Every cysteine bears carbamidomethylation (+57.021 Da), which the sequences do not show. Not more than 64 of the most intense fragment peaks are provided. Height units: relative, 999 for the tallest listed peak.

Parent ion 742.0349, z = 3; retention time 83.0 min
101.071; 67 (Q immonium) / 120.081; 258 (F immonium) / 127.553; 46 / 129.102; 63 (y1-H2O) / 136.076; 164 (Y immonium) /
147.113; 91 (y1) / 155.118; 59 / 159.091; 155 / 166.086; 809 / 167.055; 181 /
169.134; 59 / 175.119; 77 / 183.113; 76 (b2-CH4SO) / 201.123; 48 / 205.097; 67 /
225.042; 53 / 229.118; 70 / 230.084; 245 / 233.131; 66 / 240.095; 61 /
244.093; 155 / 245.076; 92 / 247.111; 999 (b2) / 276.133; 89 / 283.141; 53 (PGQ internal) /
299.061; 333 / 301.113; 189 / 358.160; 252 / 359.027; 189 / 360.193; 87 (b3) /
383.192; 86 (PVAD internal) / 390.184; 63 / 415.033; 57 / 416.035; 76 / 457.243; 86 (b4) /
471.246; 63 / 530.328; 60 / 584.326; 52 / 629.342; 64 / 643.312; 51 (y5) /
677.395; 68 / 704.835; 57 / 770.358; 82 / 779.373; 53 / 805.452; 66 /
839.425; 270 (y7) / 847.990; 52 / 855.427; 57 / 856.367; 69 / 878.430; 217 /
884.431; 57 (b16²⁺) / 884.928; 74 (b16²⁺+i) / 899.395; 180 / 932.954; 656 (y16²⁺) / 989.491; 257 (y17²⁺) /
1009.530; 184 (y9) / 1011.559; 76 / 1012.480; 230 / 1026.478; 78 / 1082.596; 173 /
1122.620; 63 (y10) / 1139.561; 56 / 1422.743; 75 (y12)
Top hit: VM(ox)LPGQCHYLGLPVADYFK
Probability correct: 99%
Mods: oxidation on M2 | Calculated monoisotopic mass: 2223.0857 Da | Error: -1.3 ppm | Explained intensity: 41% | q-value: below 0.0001 | Species: Mus musculus | Observed mass: 2223.083 Da | Order not shown by the fragments: V1-M2, G5-C7, H8-Y9, G11-L12, P13-V14, A15-D16, Y17-F18

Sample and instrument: The sample material stems from Mus musculus. The sample: material: brain lysate; extract: RNA pulldown eluate (biotin elution). The peptides result from digestion with trypsin. The experiment used Q Exactive HF as its mass spectrometer.